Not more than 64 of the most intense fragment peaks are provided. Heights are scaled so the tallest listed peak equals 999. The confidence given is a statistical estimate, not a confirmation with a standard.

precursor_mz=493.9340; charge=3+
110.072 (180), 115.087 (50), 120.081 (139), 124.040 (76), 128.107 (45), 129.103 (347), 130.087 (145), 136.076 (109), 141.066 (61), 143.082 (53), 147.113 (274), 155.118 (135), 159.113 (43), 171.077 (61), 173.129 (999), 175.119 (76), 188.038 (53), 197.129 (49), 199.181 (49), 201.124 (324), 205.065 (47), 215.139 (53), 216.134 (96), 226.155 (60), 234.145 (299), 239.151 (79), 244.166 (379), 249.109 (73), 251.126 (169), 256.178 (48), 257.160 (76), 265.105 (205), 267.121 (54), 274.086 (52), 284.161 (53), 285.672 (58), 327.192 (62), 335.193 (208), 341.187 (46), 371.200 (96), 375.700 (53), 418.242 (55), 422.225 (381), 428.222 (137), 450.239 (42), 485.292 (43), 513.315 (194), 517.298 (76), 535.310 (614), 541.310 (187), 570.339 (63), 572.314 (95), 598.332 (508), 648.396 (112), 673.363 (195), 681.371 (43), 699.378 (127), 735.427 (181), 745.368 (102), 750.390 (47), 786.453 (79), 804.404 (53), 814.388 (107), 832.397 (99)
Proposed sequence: VRN(deam)GIGM(ox)SILSTSK (90%)
PTMs: deamidation on N3 and oxidation on M7
Elemental formula: C61H110N18O22S
Bonds covered: 12 of 13
Protein's organism: Nitrospira moscoviensis
Precursor neutral mass: 1478.780 Da
Order not shown by the fragments: V1-R2
Marked peaks:
110.072 180 n/a
115.087 50 n/a
120.081 139 n/a
124.040 76 n/a
128.107 45 n/a
129.103 347 y1-18
130.087 145 y1-17
136.076 109 n/a
141.066 61 n/a
143.082 53 n/a
147.113 274 y1
155.118 135 n/a
159.113 43 n/a
171.077 61 n/a
173.129 999 internal-SI-28
175.119 76 n/a
188.038 53 n/a
197.129 49 n/a
199.181 49 n/a
201.124 324 internal-SI
205.065 47 internal-GM(ox)
215.139 53 n/a
216.134 96 y2-18
226.155 60 n/a
234.145 299 y2
239.151 79 b2-17
244.166 379 n/a
249.109 73 n/a
251.126 169 n/a
256.178 48 b2
257.160 76 n/a
265.105 205 n/a
267.121 54 n/a
274.086 52 n/a
284.161 53 n/a
285.672 58 n/a
327.192 62 n/a
335.193 208 y3
341.187 46 n/a
371.200 96 b3
375.700 53 n/a
418.242 55 n/a
422.225 381 y4
428.222 137 b4
450.239 42 n/a
485.292 43 n/a
513.315 194 a5
517.298 76 y5-18
535.310 614 y5
541.310 187 b5
570.339 63 a6
572.314 95 n/a
598.332 508 b6
648.396 112 y6
673.363 195 n/a
681.371 43 b7-64
699.378 127 n/a
735.427 181 y7
745.368 102 b7
750.390 47 n/a
786.453 79 n/a
804.404 53 a8
814.388 107 b8-18
832.397 99 b8

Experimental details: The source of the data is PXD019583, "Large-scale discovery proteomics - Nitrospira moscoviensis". Taxonomy: Nitrospira moscoviensis. Recorded for this sample: strain: M-1; genome: NZ_CP011801.1; material: cells; medium: NOB mineral salts medium with nitrite; setting: membrane bioreactor, steady state; extract: membrane protein fraction (DDM solubilised). Proteolysis: trypsin. The spectra were recorded on Q Exactive.